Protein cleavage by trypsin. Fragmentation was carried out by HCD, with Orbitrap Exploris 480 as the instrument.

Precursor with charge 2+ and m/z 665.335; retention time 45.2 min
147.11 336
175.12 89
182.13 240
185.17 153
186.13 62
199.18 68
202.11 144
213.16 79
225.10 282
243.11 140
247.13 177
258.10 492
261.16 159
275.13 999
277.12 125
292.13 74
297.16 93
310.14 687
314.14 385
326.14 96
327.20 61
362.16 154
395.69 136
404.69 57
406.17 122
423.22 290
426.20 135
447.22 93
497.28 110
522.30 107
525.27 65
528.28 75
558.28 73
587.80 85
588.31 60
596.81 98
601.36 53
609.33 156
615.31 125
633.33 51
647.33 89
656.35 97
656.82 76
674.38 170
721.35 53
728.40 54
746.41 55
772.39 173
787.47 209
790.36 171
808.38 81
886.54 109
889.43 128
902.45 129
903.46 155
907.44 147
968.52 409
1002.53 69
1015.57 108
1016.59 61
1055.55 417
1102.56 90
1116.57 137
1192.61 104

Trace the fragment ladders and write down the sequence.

The neutral mass of the precursor (m/z 665.335, 2+) is 1328.655 Da.

Reading the y ions from the C-terminus, with water plus a proton (19.018) as the start:
y1 147.11: +128.09 = K
y2 310.14: +163.03 = M(+31.99)
y3 423.22: +113.08 = L/I
y4 522.30: +99.08 = V
y5 609.33: +87.03 = S
y6 772.39: +163.06 = Y
y8 968.52: +196.13 = possibly P + V (order not shown)
y9 1055.55: +87.03 = S
y10 1192.61: +137.06 = H
Last y ion to whole peptide (MH+): 137.05 = H

b ions read from the N-terminal end; the starting point is a proton (1.007):
b2 275.13: +274.12 = maybe H + H
b3 362.16: +87.03 = S
b5 558.28: +196.12 = possibly P + V (order not shown)
b7 808.38: +250.10 = possibly S + Y (order not shown)
b8 907.44: +99.06 = V
Beyond the last b ion, up to the whole peptide (MH+, less water): 404.21 = a stretch that the mass alone does not identify

Partial sequence: HHS<gap 196.12>YSVLM(+31.99)K. Each L may be isoleucine.

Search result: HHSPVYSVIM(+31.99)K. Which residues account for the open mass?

196.12 Da is PV, whose residues add up to 196.121.
The whole peptide comes to 1328.655 Da, against 1328.655 measured.

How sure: 90%
Interpreted peaks: b2 = 275.13 | y2 = 310.14 | y9 = 1055.55 | y8 = 968.52 | y1 = 147.11 | y3 = 423.22 | internal HS = 225.10 | a2 = 247.13 | y6 = 772.39 | b7-H2O = 790.36 | y5 = 609.33 | b3 = 362.16 | internal VI-CO = 185.17 | b8 = 907.44 | b7-H2O²⁺ = 395.69 | b8-H2O = 889.43 | internal IM(+31.99) = 277.12 | y4 = 522.30 | y10 = 1192.61 | y10²⁺ = 596.81 | internal SPVY = 447.22 | y10-H2O²⁺ = 587.80 | b7 = 808.38 | internal VI = 213.16 | precursor-NH3²⁺ = 656.82 | y9²⁺ = 528.28 | y2-H2O = 292.13 | b5 = 558.28 | b7²⁺ = 404.69